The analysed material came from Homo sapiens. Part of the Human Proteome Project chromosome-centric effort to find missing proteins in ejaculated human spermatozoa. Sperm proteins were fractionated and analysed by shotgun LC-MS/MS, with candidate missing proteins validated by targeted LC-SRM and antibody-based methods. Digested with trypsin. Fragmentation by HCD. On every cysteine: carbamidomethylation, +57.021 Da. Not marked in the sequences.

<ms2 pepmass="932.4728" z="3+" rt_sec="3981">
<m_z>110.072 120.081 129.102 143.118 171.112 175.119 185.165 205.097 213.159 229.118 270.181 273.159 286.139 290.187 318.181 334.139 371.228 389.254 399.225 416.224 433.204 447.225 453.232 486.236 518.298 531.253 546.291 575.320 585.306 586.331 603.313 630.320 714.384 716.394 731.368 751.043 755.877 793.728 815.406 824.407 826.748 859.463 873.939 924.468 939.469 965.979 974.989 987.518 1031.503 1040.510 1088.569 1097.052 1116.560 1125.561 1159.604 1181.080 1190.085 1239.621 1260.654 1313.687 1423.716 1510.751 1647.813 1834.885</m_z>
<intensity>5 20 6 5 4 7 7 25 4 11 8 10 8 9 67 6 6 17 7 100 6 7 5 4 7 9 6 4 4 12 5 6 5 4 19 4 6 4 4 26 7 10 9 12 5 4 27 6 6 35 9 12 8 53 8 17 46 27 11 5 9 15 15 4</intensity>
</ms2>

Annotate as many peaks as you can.
  416.224 y4
  318.181 b3
  1125.561 y21++
  1190.085 y22++
  1040.510 y19++
  974.989 y18++
  1239.621 y23++
  824.407 y15++
  205.097 b2
  120.081 imm(F)
  731.368 y7
  1181.080 y22-H2O++
  1510.751 y14
  1647.813 y15
  924.468 y17++
  1097.052 y20++
  1260.654 y12
  229.118 internal VE
  859.463 y8
  1423.716 y13
  873.939 y16++
  531.253 y5
  290.187 a3
  1088.569 y10
  1159.604 y11
  1116.560 y21-H2O++
  270.181 internal GIV
  286.139 internal VEG
  185.165 internal IV-CO
  175.119 y1
  399.225 internal GIVE
  826.748 y23+++
  518.298 a5
  447.225 internal LMTT
  546.291 b5
  755.877 y14++
  630.320 y6
  987.518 y9
  110.072 imm(H)
  603.313 b6
  143.118 internal GI-CO
  213.159 internal IV
  171.112 internal GI
  585.306 b6-H2O
  716.394 b7
  965.979 y18-H2O++
  575.320 a6
  815.406 y15-H2O++

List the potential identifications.
1. FGIVEGLMTTVHSYTATQKTVDGPSR [99%]